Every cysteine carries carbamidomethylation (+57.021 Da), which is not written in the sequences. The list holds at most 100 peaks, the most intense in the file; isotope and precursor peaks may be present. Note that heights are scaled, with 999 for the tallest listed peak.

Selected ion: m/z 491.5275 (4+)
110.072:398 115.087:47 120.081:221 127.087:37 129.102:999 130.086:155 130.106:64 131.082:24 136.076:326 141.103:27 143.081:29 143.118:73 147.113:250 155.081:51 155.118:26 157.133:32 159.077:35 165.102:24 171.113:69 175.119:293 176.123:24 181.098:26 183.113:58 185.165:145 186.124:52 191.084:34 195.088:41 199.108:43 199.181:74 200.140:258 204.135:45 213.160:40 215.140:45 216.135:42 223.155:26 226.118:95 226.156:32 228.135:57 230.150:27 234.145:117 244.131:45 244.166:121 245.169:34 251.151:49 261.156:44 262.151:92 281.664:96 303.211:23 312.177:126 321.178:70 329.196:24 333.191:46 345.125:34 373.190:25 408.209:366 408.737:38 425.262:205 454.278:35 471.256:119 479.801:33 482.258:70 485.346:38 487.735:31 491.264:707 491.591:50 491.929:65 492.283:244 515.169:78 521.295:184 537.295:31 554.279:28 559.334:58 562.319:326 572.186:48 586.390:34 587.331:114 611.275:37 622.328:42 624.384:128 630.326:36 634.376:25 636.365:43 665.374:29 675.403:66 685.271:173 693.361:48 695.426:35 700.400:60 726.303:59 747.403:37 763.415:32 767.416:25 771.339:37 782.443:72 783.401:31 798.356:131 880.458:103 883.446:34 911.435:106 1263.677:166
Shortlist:
1. NLKDTKPQFKEIISSSK: 0.99
Mods: none
Calculated mass: 1962.0786 Da
Mass error: +1.2 ppm
Bonds covered: 10 of 16
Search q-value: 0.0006
Precursor neutral mass: 1962.081 Da
Peak labels: F immonium at 120.081, y1-H2O at 129.102, y1-NH3 at 130.086, y1-H2O M+1 at 130.106, y1 at 147.113, a2 at 200.140, y2-H2O at 216.135, b2 at 228.135, y2 at 234.145, y3 at 321.178, PQF internal at 373.190, y4 at 408.209, b4 at 471.256, y5 at 521.295, PQFKE internal at 630.326, y6 at 634.376, b11^2 at 665.374, b6 at 700.400, y7 at 763.415, y11 at 1263.677

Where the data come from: Sample species: Brachypodium distachyon. Experimental condition: material: leaf; health: healthy; extract: co-immunoprecipitation eluate, in-gel trypsin digest. Peptides were produced with trypsin as the protease. MS/MS acquired on Q Exactive HF. Fragment m/z values are singly charged equivalents where a charge could be assigned, and as recorded otherwise.